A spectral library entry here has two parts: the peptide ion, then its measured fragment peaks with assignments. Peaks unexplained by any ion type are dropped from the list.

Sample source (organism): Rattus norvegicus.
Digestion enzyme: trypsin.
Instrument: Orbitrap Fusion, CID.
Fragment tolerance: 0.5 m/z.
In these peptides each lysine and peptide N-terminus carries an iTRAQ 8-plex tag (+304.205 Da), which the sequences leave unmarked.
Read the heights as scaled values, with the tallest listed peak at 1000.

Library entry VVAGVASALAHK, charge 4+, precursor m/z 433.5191
334.57 ; intensité 78 y7^3+ | 376.33 ; intensité 87 a1 | 386.90 ; intensité 148 y4^2+ or y9^3+
401.30 ; intensité 456 b6^2+ | 404.34 ; intensité 472 b1 | 465.86 ; intensité 571 y6^2+
501.30 ; intensité 1000 y7^2+ | 503.43 ; intensité 343 b2 | 504.41 ; intensité 79 b2 13C
550.87 ; intensité 126 y8^2+ | 574.47 ; intensité 112 b3 | 579.34 ; intensité 545 y9^2+
614.86 ; intensité 273 y10^2+ | 631.44 ; intensité 260 b4
Est. probability: 0.99

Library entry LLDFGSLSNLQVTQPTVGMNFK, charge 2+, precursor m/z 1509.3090
451.34 ; intensité 67 y1 | 598.48 ; intensité 61 y2 | 646.47 ; intensité 284 b3
647.46 ; intensité 115 b3 13C | 793.53 ; intensité 72 b4 | 850.61 ; intensité 61 b5
900.56 ; intensité 398 y5 | 901.58 ; intensité 142 y5 13C | 937.63 ; intensité 68 b6
999.65 ; intensité 78 y6 | 1032.65 ; intensité 91 b7-H2O | 1050.72 ; intensité 165 b7
1051.77 ; intensité 69 b7 13C | 1137.66 ; intensité 61 b8 | 1180.81 ; intensité 82 y8-NH3
1197.73 ; intensité 1000 y8 | 1198.76 ; intensité 735 y8 13C | 1251.76 ; intensité 132 b9
1252.72 ; intensité 63 b9 13C | 1307.78 ; intensité 61 y9-H2O | 1308.77 ; intensité 135 y9-NH3
1325.82 ; intensité 129 y9 | 1364.86 ; intensité 261 b10 | 1365.88 ; intensité 214 b10 13C
1426.87 ; intensité 432 y10 | 1427.87 ; intensité 311 y10 13C | 1492.93 ; intensité 324 b11
1493.94 ; intensité 162 b11 13C | 1525.92 ; intensité 145 y11 | 1526.90 ; intensité 122 y11 13C
1592.00 ; intensité 393 b12 | 1592.99 ; intensité 332 b12 13C | 1636.93 ; intensité 60 y12-NH3
1654.02 ; intensité 138 y12 | 1654.98 ; intensité 114 y12 13C | 1675.09 ; intensité 100 b13-H2O
1693.01 ; intensité 182 b13 | 1694.06 ; intensité 133 b13 13C | 1767.06 ; intensité 78 y13
1803.05 ; intensité 182 b14-H2O | 1821.06 ; intensité 490 b14 | 1822.07 ; intensité 470 b14 13C
1881.07 ; intensité 66 y14 | 1968.03 ; intensité 108 y15 | 1968.99 ; intensité 101 y15 13C
Est. probability: 0.99

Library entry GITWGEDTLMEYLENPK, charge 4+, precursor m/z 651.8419
451.42 ; intensité 310 y1 | 475.37 ; intensité 405 b2 | 548.45 ; intensité 1000 y2
549.36 ; intensité 146 y2 13C | 576.43 ; intensité 473 b3 | 582.80 ; intensité 317 b8^2+
630.36 ; intensité 637 b9-H2O^2+ | 639.35 ; intensité 492 b9^2+ | 662.42 ; intensité 173 y3
664.37 ; intensité 596 y8^2+ | 720.88 ; intensité 213 y9^2+ | 762.51 ; intensité 121 b4
771.42 ; intensité 128 y10^2+ | 828.95 ; intensité 187 y11^2+ | 850.92 ; intensité 168 b12^2+
893.54 ; intensité 166 y12^2+ | 907.54 ; intensité 135 b13^2+ | 922.41 ; intensité 499 y13^2+
971.97 ; intensité 119 b14^2+
Est. probability: 0.99

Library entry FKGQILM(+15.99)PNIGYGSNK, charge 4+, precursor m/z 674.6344
436.74 ; intensité 331 y5^2+ | 451.35 ; intensité 700 y1 | 465.30 ; intensité 311 y6^2+
565.49 ; intensité 377 y2 | 648.58 ; intensité 402 b6^2+ | 652.40 ; intensité 582 y3
709.46 ; intensité 667 y4 | 721.99 ; intensité 763 b7^2+ | 827.49 ; intensité 314 b9^2+
884.04 ; intensité 672 b10^2+ | 884.55 ; intensité 349 b2 | 912.59 ; intensité 1000 b11^2+
929.56 ; intensité 542 y6 | 930.53 ; intensité 379 y6 13C
Est. probability: 0.99